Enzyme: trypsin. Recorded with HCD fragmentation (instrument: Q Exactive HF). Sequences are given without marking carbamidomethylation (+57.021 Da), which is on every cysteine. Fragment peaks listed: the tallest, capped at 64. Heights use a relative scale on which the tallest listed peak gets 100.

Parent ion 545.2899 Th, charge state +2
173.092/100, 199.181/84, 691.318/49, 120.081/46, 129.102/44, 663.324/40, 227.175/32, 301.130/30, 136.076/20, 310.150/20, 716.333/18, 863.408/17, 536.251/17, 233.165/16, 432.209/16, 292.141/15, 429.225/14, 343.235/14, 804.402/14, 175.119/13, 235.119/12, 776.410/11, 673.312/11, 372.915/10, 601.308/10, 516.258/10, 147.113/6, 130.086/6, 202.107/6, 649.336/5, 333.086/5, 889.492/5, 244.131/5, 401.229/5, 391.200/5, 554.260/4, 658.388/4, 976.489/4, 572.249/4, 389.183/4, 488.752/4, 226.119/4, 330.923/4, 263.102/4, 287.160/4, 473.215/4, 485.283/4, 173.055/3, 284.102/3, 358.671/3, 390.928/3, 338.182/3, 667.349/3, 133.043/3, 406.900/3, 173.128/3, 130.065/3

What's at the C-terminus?
The residue is glycine (G).

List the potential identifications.
  ILFDKYHPG, firm, 99%

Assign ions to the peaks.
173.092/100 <y2>, 199.181/84 <a2>, 691.318/49 <?>, 120.081/46 <immonium F>, 129.102/44 <?>, 663.324/40 <?>, 227.175/32 <b2>, 301.130/30 <internal YH>, 136.076/20 <immonium Y>, 310.150/20 <y3>, 716.333/18 <y6>, 863.408/17 <y7>, 536.251/17 <?>, 233.165/16 <?>, 432.209/16 <y7(2+)>, 292.141/15 <y3-H2O>, 429.225/14 <internal KYH>, 343.235/14 <?>, 804.402/14 <?>, 175.119/13 <?>, 235.119/12 <internal HP>, 776.410/11 <?>, 673.312/11 <?>, 372.915/10 <?>, 601.308/10 <y5>, 516.258/10 <?>, 147.113/6 <?>, 130.086/6 <?>, 202.107/6 <?>, 649.336/5 <?>, 333.086/5 <?>, 889.492/5 <?>, 244.131/5 <internal DK>, 401.229/5 <?>, 391.200/5 <internal FDK>, 554.260/4 <internal FDKY>, 658.388/4 <?>, 976.489/4 <y8>, 572.249/4 <?>, 389.183/4 <?>, 488.752/4 <y8(2+)>, 226.119/4 <?>, 330.923/4 <?>, 263.102/4 <internal FD>, 287.160/4 <?>, 473.215/4 <y4>, 485.283/4 <?>, 173.055/3 <?>, 284.102/3 <?>, 358.671/3 <y6(2+)>, 390.928/3 <?>, 338.182/3 <?>, 667.349/3 <?>, 133.043/3 <?>, 406.900/3 <?>, 173.128/3 <?>, 130.065/3 <?>

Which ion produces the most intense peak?
The ion y2 gives the peak at m/z 173.092; it corresponds to the last 2 residues (PG), charge 1+.

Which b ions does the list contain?
b2.

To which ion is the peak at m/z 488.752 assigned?
The peak at m/z 488.752 is assigned to y8(2+), which represents the last 8 residues (LFDKYHPG), charge 2+.

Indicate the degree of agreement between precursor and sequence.
Since the calculated m/z is 545.2900, the error works out to -0.2 ppm.